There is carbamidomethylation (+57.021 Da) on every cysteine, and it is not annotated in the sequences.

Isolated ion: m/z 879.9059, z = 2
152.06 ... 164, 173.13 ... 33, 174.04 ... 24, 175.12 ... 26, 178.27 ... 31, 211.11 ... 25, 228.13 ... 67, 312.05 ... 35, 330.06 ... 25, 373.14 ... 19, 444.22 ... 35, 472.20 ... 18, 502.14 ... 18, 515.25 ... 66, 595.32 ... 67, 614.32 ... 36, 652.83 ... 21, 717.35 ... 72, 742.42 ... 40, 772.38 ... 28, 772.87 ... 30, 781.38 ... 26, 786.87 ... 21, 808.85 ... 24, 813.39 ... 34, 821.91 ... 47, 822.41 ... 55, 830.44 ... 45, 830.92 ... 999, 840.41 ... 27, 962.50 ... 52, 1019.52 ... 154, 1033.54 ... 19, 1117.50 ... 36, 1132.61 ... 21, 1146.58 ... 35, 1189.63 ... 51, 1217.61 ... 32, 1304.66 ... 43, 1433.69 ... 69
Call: VQEDGLGGYKVAAES[+79.9663]R
Reliability: near certain, 99%
Chemical formula: C71H116N21O29P
Monoisotopic mass: 1757.7985 Da
Mass error: -0.7 ppm
Matched intensity: 75%
Cleavages seen: 6 of 15
Order taken from the database: V1-Q2, E3-D4, G5-L6, G7-V11, A13-S15
Fragment assignments: 175.12 [y1], 211.11 [b2-NH3], 228.13 [b2], 373.14 [internal QED], 444.22 [y4-H3PO4], 472.20 [b4], 515.25 [y5-H3PO4], 595.32 [y12-H3PO4++], 614.32 [y6-H3PO4], 652.83 [y13-H3PO4++], 717.35 [y14-H3PO4++], 742.42 [y7-H3PO4], 781.38 [y15-H3PO4++], 830.92 [precursor-H3PO4++], 962.50 [y9-H3PO4], 1019.52 [y10-H3PO4], 1117.50 [y10], 1132.61 [y11-H3PO4], 1146.58 [b11], 1189.63 [y12-H3PO4], 1217.61 [b12], 1304.66 [y13-H3PO4], 1433.69 [y14-H3PO4]

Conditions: Species in the dataset: Saccharomyces cerevisiae and Homo sapiens. The sample: extract: phosphopeptides (Fe(III)-IMAC enrichment). Mass spectrometer used: Orbitrap Fusion Lumos.